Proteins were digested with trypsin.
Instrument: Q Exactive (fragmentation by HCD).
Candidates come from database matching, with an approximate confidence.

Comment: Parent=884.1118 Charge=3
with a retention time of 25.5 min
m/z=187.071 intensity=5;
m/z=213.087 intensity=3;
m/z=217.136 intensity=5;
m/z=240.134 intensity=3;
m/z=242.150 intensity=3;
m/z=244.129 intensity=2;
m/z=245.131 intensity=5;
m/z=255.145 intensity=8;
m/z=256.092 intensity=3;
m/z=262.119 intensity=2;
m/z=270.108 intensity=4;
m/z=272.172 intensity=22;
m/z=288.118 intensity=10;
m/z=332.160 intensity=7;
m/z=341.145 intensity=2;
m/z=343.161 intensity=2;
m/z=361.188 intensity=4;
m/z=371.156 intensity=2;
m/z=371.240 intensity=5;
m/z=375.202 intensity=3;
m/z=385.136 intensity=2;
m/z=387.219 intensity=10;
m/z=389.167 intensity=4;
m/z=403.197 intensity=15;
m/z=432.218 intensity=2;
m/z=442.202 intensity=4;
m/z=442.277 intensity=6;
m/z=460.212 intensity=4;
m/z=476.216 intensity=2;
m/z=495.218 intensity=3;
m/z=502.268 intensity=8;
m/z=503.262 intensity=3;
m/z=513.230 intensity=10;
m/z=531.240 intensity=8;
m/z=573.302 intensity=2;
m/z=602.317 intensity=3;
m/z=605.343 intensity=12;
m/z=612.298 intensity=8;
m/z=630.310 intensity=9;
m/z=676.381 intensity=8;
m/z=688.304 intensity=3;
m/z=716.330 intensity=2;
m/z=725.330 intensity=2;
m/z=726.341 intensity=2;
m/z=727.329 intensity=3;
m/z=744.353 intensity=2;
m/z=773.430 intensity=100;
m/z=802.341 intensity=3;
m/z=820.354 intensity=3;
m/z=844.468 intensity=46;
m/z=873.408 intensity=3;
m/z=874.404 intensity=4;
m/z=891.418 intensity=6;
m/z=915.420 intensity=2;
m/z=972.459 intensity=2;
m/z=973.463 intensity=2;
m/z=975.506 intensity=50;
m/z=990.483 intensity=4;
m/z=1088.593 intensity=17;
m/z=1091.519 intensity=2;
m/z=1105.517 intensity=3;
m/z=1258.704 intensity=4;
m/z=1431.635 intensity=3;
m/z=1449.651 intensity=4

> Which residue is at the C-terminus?
R, that is, arginine.

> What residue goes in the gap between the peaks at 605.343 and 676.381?
A difference of 71.038 is observed; it matches alanine (A), residue mass 71.037.

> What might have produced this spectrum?
1. TGETAAVNFVDGTEGLLMAPAYAVPR - high

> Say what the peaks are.
272.172 (y2), 371.240 (y3), 442.277 (y4), 605.343 (y5), 676.381 (y6), 773.430 (y7), 387.219 (y7++), 844.468 (y8), 975.506 (y9), 1088.593 (y10), 1258.704 (y12), 288.118 (b3), 389.167 (b4), 531.240 (b6), 630.310 (b7), 744.353 (b8), 891.418 (b9), 990.483 (b10), 1105.517 (b11), 1449.651 (b15), 255.145 (y2-NH3), 270.108 (b3-H2O), 371.156 (b4-H2O), 513.230 (b6-H2O), 612.298 (b7-H2O), 726.341 (b8-H2O), 727.329 (b8-NH3), 873.408 (b9-H2O), 973.463 (b10-NH3), 1431.635 (b15-H2O), 602.317 (a7), 187.071 (internal GE), 217.136 (internal LM-CO), 240.134 (internal APA), 242.150 (internal AAV), 244.129 (internal TAA), 245.131 (internal LM), 262.119 (internal NF), 332.160 (internal PAY), 361.188 (internal VNF), 403.197 (internal APAY), 476.216 (internal NFVD), 502.268 (internal PAYAV)

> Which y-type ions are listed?
y2, y3, y4, y5, y6, y7, y8, y9, y10 and y12.

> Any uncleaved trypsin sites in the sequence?
No, none.